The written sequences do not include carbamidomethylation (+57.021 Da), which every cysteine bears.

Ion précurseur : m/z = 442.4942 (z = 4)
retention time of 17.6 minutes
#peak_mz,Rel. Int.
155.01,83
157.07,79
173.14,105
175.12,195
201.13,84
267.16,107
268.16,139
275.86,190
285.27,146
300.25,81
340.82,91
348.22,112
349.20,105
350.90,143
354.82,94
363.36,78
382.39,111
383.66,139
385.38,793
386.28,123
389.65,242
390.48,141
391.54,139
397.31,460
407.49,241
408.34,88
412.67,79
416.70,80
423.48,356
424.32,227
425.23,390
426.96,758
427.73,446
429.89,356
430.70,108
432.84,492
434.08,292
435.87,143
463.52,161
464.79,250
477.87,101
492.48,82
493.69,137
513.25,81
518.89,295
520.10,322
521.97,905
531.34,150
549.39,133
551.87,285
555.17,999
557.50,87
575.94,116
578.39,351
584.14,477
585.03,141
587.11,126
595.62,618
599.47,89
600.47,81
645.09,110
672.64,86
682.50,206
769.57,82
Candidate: NVHGAVFNDLTPVQKK - 99%
PTMs: none; Formula: C79H127N23O23; Monoisotopic mass: 1765.9475 Da; Error: +0.1 ppm; Backbone bonds with an ion: 6 of 15; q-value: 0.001; Protein's organism: Trypanosoma brucei; Precursor neutral mass: 1765.948 Da
Peak identities: 521.97 y9^2 | 385.38 y3-18 | 595.62 y10^2 | 397.31 y10^3 | 578.39 b6 | 464.79 y8^2 | 386.28 y3-18 M+1 | 645.09 y11^2 | 477.87 b9^2 | 599.47 y5 | 363.36 b7^2

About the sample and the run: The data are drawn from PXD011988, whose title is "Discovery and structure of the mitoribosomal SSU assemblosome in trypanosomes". This one is from Trypanosoma brucei brucei TREU927. The proteins were cleaved with trypsin. These spectra were measured on LTQ Orbitrap Elite. Fragment m/z values are accurate only to about 0.5.